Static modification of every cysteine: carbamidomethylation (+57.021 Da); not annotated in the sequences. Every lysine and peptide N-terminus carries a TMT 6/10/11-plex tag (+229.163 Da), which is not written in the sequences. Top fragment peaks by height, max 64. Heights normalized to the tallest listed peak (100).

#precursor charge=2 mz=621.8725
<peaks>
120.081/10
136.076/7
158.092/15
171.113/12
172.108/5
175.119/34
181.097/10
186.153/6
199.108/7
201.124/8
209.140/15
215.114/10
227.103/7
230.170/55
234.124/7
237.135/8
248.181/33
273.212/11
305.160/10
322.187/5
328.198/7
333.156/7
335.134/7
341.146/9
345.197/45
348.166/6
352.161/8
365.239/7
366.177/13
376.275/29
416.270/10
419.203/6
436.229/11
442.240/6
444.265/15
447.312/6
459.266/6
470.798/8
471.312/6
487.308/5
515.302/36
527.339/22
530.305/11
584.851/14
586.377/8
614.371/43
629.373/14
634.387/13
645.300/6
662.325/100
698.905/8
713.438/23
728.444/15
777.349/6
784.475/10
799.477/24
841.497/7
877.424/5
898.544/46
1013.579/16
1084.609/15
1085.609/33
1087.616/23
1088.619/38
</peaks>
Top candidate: DVAVVAGGLGR [high, 99%]
Modified residues: only the fixed ones | Intensity explained: 43% | Cleavages seen: 8 of 10 | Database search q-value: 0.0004 | From protein: V-type proton ATPase subunit S1 (ATP6AP1, Q15904) | Residues: 232-242 | Species: Homo sapiens | Precursor neutral mass: 1241.730 Da
Peak annotations: 230.170 tag ion, 898.544 y10, 345.197 b1, 614.371 b4, 515.302 b3, 175.119 y1, 799.477 y9, 713.438 b5, 444.265 b2, 728.444 y8, 158.092 y1-NH3, 629.373 y7, 530.305 y6, 784.475 b6, 215.114 y2-NH3, 416.270 a2, 586.377 a4, 328.198 y3-NH3, 841.497 b7, 442.240 y5-NH3, 459.266 y5, 487.308 a3

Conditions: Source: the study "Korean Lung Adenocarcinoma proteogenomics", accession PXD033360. The biological material was derived from Homo sapiens. The sample: material: lung tissue; clinical group: never-smoker lung adenocarcinoma without EGFR or ALK alteration; extract: tryptic peptides, high-pH reversed-phase fraction, global proteome; fraction: 20. Digest: trypsin. Tandem mass spectra were obtained on Q Exactive by means of HCD fragmentation.